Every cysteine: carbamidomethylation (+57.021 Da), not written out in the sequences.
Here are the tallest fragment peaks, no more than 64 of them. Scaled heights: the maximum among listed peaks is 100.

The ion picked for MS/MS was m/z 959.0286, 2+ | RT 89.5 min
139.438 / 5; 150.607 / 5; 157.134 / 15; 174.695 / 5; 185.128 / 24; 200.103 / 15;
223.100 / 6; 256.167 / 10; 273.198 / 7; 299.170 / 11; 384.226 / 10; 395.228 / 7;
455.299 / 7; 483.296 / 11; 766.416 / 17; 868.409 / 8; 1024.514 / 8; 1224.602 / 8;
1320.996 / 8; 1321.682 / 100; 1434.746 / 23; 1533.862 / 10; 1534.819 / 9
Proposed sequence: ALAQVLPSLEEFPYAIR [firm, 99%]
Mods: none | Elemental formula: C90H141N21O25 | Share of listed intensity explained: 76% | Backbone bonds with an ion: 7 of 16 | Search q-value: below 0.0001 | Protein's organism: Streptococcus pneumoniae | Precursor neutral mass: 1916.043 Da | Order taken from the database: A1-L2, P7-L9, F12-R17
Ions assigned:
ion	m/z
a2	157.134
b2	185.128
internal-AQ	200.103
b3	256.167
internal-AQV	299.170
b4	384.226
a5	455.299
b5	483.296
y6	766.416
y8	1024.514
y11	1321.682
y12	1434.746

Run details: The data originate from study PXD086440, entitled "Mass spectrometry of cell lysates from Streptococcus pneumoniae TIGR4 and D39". The study covers Streptococcus pneumoniae TIGR4 and Streptococcus pneumoniae D39. Sample conditions: strain: TIGR4; genotype: wild type; material: cell lysate; extract: size-exclusion fractions 4-5, >10 kDa, SDS-PAGE band. Cleaved with trypsin. Measured on Q Exactive HF.